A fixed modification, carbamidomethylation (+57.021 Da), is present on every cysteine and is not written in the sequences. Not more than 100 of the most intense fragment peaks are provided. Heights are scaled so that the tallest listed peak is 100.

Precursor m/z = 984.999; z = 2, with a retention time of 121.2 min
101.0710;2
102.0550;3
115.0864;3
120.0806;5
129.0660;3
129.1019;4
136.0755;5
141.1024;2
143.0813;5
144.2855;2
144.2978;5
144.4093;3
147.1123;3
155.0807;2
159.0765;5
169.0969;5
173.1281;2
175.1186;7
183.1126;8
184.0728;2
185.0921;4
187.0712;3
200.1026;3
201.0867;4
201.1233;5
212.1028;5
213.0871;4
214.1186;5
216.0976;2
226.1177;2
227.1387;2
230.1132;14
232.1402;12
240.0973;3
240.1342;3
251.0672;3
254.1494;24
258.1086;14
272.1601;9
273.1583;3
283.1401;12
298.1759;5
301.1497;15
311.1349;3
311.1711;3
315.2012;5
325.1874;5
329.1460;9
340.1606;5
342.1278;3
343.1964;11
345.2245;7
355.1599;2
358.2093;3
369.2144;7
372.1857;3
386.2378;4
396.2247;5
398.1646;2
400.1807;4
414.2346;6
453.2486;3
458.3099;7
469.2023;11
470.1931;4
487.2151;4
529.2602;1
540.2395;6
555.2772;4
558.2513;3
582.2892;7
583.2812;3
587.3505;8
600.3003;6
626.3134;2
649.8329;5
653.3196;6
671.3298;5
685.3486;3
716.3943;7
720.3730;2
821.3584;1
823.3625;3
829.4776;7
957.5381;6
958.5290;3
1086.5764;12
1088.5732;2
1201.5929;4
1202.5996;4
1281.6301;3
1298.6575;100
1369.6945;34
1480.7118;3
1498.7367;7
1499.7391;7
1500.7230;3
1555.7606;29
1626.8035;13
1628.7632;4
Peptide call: LSAAAGEAPDEQLEELLGR
Confidence: 99%
Alternatives: none
Formula: C83H137N23O32
Backbone bonds with an ion: 16 of 18
Protein: Uncharacterized protein (D9Q98_009013, A0A9D4YTR0)
Protein positions: 86-104
Species: Chlorella vulgaris
Measured neutral mass: 1967.983 Da
Annotated peaks:
m/z 101.07: Imm-Q
m/z 102.06: Imm-E
m/z 115.09: int AA-CO
m/z 129.07: int AG
m/z 141.10: int AP-CO
m/z 143.08: int AA
m/z 159.08: int SA
m/z 169.10: int AP
m/z 173.13: a2
m/z 175.12: y1
m/z 183.11: b2-H2O
m/z 185.09: int PD-CO
m/z 187.07: int GE
m/z 200.10: int AAG
m/z 201.09: int EA
m/z 201.12: b2
m/z 212.10: int SAA-H2O
m/z 213.09: int PD
m/z 214.12: int AAA
m/z 230.11: int SAA
m/z 232.14: y2
m/z 240.10: int EQ-H2O
m/z 254.15: b3-H2O
m/z 258.11: int EQ
m/z 272.16: b3
m/z 301.15: int SAAA
m/z 315.20: a4
m/z 325.19: b4-H2O
m/z 329.15: int AAGE
m/z 342.13: int PDE
m/z 343.20: b4
m/z 345.22: y3
m/z 355.16: int GEAP
m/z 386.24: a5
m/z 396.22: b5-H2O
m/z 414.23: b5
m/z 453.25: b6-H2O
m/z 458.31: y4
m/z 582.29: b7-H2O
m/z 587.35: y5
m/z 600.30: b7
m/z 649.83: y11^2+
m/z 653.32: b8-H2O
m/z 671.33: b8
m/z 685.35: y12^2+
m/z 716.39: y6
m/z 829.48: y7
m/z 957.54: y8
m/z 1086.58: y9
m/z 1281.63: y11-NH3
m/z 1298.66: y11
m/z 1369.69: y12
m/z 1498.74: y13
m/z 1499.74: y13 M+1
m/z 1555.76: y14
m/z 1626.80: y15

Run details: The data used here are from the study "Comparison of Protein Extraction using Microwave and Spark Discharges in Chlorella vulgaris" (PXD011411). Sample from Chlorella vulgaris. The digestion used trypsin. The mass spectrometer used was Q Exactive, with HCD as the fragmentation method.